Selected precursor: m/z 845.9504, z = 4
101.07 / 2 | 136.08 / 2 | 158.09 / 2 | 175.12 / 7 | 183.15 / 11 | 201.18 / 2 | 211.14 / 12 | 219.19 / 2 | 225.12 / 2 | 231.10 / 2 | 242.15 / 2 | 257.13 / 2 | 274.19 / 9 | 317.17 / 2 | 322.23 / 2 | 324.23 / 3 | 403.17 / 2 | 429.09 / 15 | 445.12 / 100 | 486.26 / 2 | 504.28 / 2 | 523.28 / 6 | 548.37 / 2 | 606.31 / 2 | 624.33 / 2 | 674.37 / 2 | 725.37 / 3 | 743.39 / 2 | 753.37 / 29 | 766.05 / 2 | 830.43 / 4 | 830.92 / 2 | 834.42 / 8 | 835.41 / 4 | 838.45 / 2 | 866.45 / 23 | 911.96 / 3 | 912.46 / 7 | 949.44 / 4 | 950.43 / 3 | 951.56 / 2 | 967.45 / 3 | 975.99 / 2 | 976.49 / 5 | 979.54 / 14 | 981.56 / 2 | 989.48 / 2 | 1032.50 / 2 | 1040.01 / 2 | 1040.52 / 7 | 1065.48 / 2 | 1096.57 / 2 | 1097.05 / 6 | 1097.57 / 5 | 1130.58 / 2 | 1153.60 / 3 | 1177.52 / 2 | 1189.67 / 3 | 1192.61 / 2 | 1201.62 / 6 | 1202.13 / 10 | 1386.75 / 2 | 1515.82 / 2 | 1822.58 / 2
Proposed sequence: (itraq8)-W(diox)TELLPLIQQYQVVRLDDC(cam)GLTEVR
Certainty: highly likely
Alternative assignments: n/a
Modifications: an iTRAQ 8-plex tag on the N-terminus, dioxidation on W1 and carbamidomethylation on C19; Chemical formula: C143[13C]7H242N39[15N]O46S; Calculated monoisotopic mass: 3379.7753 Da; Intensity explained: 44%; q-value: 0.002; Protein: Ribonuclease inhibitor (Rnh1, P29315); Neutral mass: 3379.772 Da; Order not fixed by the main ion series: P6-L7, Q12-D17, G20-L21, T22-E23
Fragment matches: 101.07: imm Q, 136.08: imm Y, 158.09: y1-NH3, 175.12: y1, 274.19: y2, 324.23: internal LLP, 486.26: y4-H2O, 504.28: y4, 523.28: b1, 606.31: b2-H2O, 624.33: b2, 674.37: y6, 725.37: a3, 753.37: b3, 830.43: y14^2, 834.42: y7, 835.41: y7 M+1, 838.45: a4, 866.45: b4, 911.96: y15^2, 949.44: y8, 975.99: y16^2, 976.49: y16^2 M+1, 979.54: b5, 1040.01: y17^2, 1096.57: y18^2, 1189.67: b7, 1192.61: y20-H2O^2, 1201.62: y20^2, 1202.13: y20^2 M+1

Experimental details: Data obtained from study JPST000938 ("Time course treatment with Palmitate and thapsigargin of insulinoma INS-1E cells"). The sample was taken from Rattus rattus. Recorded for this sample: material: INS-1E insulinoma cells; strain: INS-1E. Proteins were proteolysed with trypsin. Instrument = LTQ Orbitrap Velos; fragmentation = HCD.